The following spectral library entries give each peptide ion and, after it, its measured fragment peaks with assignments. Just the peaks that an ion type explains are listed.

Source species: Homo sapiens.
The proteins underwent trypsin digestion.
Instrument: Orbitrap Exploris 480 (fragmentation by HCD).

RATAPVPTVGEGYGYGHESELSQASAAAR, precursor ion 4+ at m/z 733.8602
[596.35,1.00] = b6
[568.36,0.38] = a6
[1020.46,0.32] = y20²⁺
[400.23,0.31] = b4
[129.10,0.28] = VG-CO internal
[546.30,0.24] = y6
[215.14,0.23] = EL-CO internal
[136.08,0.20] = Imm-Y
[475.26,0.20] = y5
[761.39,0.20] = y8
[927.42,0.20] = y18²⁺
[776.44,0.19] = b8-H2O
[243.13,0.18] = EL internal
[794.46,0.17] = b8
[1090.54,0.15] = y11
[181.10,0.15] = PT-H2O internal
[1219.59,0.14] = y12
[674.36,0.11] = y7
[199.11,0.11] = PT internal
[157.10,0.11] = VG internal
[1070.00,0.10] = y21²⁺
[171.11,0.10] = PT-CO internal
[175.12,0.10] = y1
[249.14,0.08] = b5²⁺
[874.47,0.08] = y9
[1413.67,0.07] = y14
Confidence: almost certain

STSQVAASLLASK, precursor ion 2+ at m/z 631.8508
[760.46,1.00] = y8
[859.52,0.53] = y9
[216.10,0.47] = SQ internal
[189.09,0.37] = b2
[689.42,0.33] = y7
[161.09,0.28] = a2
[129.10,0.26] = y1-H2O
[305.18,0.24] = y3
[618.38,0.23] = y6
[171.08,0.21] = b2-H2O
[234.15,0.20] = y2
[418.27,0.19] = y4
[143.08,0.18] = AA internal
[386.16,0.17] = b4-H2O
[258.11,0.16] = b3-H2O
[1074.62,0.15] = y11
[147.11,0.14] = y1
[404.18,0.11] = b4
[315.17,0.10] = SQV internal
[987.58,0.09] = y10
[198.09,0.08] = SQ-H2O internal
[970.55,0.08] = y10-NH3
Confidence: almost certain

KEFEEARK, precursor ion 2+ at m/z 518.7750
[129.10,1.00] = y1-H2O
[147.11,0.44] = y1
[632.34,0.29] = y5
[130.09,0.27] = y1-NH3
[509.77,0.26] = p-H2O²⁺
[120.08,0.26] = Imm-F
[503.29,0.21] = y4
[510.26,0.17] = p-NH3²⁺
[445.72,0.14] = b7²⁺
[374.25,0.13] = y3
Confidence: almost certain